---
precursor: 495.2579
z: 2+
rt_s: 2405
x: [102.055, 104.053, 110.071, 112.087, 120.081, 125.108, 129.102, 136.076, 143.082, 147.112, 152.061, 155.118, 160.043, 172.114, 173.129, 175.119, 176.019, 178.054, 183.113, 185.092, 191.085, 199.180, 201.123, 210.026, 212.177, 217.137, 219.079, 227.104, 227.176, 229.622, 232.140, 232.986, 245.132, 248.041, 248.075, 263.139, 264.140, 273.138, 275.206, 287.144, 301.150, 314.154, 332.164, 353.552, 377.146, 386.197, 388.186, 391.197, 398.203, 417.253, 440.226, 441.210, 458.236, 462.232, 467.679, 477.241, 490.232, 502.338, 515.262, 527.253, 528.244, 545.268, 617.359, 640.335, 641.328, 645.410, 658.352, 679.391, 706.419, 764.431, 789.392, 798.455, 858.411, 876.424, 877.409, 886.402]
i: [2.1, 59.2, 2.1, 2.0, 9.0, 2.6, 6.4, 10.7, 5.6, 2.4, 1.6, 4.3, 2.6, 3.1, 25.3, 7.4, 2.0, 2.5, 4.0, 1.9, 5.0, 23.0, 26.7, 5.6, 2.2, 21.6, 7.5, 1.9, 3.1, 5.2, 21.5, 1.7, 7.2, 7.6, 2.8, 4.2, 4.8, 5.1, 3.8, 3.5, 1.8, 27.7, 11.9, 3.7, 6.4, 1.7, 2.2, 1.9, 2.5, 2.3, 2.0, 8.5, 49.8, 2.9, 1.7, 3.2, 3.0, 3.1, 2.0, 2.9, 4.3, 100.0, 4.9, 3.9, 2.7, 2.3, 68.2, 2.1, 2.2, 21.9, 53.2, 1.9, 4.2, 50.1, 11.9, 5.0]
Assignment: LSMLSPEGR (secure, 99%)
Molecular formula: C41H72N12O14S
Calculated monoisotopic mass: 988.5012 Da
Precursor mass error: +0.1 ppm
Explained intensity: 74%
Cleavages seen: 7 of 8
Measured neutral mass: 988.501 Da
Fragment matches: imm(E) at 102.055 | imm(M) at 104.053 | imm(R-NH3) at 112.087 | a_2+ at 173.129 | y_1+ at 175.119 | b_2-H2O+ at 183.113 | internal SP at 185.092 | internal SM-CO at 191.085 | b_2+ at 201.123 | internal ML-CO at 217.137 | internal SM at 219.079 | internal PE at 227.104 | y_4++ at 229.622 | y_2+ at 232.140 | internal ML at 245.132 | y_5++ at 273.138 | b_3-H2O+ at 314.154 | b_3+ at 332.164 | y_7-H2O++ at 386.197 | y_4-H2O+ at 440.226 | y_4-NH3+ at 441.210 | y_4+ at 458.236 | y_5-H2O+ at 527.253 | y_5-NH3+ at 528.244 | y_5+ at 545.268 | y_6-NH3+ at 641.328 | y_6+ at 658.352 | y_7+ at 789.392 | y_8-H2O+ at 858.411 | y_8+ at 876.424

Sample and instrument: The peptides come from proteins digested with trypsin. Which instrument and fragmentation? Q Exactive and HCD.